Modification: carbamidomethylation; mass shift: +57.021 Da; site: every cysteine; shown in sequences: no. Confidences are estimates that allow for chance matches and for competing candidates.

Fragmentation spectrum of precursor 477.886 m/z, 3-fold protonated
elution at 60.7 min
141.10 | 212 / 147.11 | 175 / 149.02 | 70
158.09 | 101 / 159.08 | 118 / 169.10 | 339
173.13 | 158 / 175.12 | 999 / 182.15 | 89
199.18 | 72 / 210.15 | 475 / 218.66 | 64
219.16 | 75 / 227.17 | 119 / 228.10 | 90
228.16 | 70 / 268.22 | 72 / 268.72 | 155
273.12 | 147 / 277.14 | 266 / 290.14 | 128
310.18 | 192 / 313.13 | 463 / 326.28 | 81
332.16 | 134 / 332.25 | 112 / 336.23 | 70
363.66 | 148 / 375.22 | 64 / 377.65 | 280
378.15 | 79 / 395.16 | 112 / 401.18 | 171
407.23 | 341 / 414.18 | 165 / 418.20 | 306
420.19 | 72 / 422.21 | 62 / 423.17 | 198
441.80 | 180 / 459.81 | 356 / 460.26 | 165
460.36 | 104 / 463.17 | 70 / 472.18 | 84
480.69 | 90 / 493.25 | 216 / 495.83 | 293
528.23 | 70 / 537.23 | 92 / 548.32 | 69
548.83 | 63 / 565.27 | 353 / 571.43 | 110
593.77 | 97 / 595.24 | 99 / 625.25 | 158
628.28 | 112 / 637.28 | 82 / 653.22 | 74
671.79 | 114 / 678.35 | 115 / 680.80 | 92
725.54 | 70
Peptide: ASSIIDELFQDR plus a calcium ion in place of two protons (+37.947 Da), site not determined (fairly high)
Protein match: Clusterin (CLU, P10909); Protein positions: 183-194; Protein's organism: Homo sapiens; Observed mass: 1430.636 Da
Peak labels:
175.12  y1
290.14  y2
418.20  y3
565.27  y4
678.35  y5
480.69  y7++
537.23  y8++
593.77  y9++
637.28  y10++
680.80  y11++
159.08  b2
625.25  b6
158.09  y1-NH3
273.12  y2-NH3
401.18  y3-NH3
472.18  y7-NH3++
528.23  y8-H2O++
628.28  y10-H2O++
671.79  y11-H2O++
228.10  b3-H2O

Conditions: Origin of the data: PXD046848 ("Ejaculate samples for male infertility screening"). The sample under study is from Homo sapiens. The sample: material: whole ejaculate; clinical group: healthy normozoospermic fertile. Proteins were subjected to digestion with trypsin. Mass spectrometer used: Q Exactive HF.